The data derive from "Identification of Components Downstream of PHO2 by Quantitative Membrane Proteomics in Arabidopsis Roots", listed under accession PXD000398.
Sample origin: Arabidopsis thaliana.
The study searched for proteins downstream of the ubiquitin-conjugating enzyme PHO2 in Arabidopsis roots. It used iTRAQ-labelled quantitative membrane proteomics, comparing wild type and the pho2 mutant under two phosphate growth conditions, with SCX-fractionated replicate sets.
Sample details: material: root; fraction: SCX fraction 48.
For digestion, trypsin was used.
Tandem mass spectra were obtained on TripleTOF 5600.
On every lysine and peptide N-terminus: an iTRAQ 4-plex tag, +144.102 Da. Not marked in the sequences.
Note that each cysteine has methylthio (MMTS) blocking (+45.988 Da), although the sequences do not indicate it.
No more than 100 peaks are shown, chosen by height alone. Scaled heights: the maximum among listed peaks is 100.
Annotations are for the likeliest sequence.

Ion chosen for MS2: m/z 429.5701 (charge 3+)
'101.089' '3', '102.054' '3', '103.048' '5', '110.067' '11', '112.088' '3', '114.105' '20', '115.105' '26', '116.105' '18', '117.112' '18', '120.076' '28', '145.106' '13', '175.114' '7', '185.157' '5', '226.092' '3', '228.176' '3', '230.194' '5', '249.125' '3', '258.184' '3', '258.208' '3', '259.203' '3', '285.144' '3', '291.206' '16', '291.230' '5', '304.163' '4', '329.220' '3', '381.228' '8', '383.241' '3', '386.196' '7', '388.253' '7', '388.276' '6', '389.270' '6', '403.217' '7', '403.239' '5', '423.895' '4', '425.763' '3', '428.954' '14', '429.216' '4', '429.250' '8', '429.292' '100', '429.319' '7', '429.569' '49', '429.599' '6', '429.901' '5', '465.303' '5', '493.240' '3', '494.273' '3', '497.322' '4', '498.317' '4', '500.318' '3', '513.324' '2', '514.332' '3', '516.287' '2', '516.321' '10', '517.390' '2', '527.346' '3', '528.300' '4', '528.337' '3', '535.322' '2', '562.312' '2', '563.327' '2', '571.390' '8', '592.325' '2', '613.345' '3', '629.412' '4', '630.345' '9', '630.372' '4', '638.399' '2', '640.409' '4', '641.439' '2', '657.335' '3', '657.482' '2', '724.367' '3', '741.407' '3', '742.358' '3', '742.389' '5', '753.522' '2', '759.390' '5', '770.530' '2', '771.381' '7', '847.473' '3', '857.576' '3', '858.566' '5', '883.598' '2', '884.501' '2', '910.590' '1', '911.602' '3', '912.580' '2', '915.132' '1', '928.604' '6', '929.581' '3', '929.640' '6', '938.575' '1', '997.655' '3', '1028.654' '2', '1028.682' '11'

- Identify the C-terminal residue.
  Arginine [R].

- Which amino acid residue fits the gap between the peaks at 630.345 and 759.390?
  Difference 129.045, in line with glutamate (E) (residue mass 129.043).

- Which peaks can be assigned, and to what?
  102.054 (imm E), 114.105 (reporter ion), 115.105 (reporter ion), 116.105 (reporter ion), 117.112 (reporter ion), 175.114 (y1), 304.163 (y2), 381.228 (b2), 386.196 (b5(2+)), 423.895 (precursor-NH3(3+)), 429.569 (precursor(3+)), 429.901 (precursor(3+) 13C), 500.318 (a3), 516.321 (y4), 528.300 (b3), 630.345 (y5), 657.335 (b4), 742.358 (y6-NH3), 759.390 (y6), 771.381 (b5)

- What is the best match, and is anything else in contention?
  VHFENLVER (high)

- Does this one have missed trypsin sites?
  None present.

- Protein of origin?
  Phosphoinositide phosphatase SAC4 (SAC4, Q7XZU1), residues 332 to 340 (other genes whose proteins hold it: 2).

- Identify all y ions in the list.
  y1, y2, y4, y5 and y6.

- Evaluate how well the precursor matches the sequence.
  Using the theoretical m/z of 429.5706, one obtains an error of -1.2 ppm.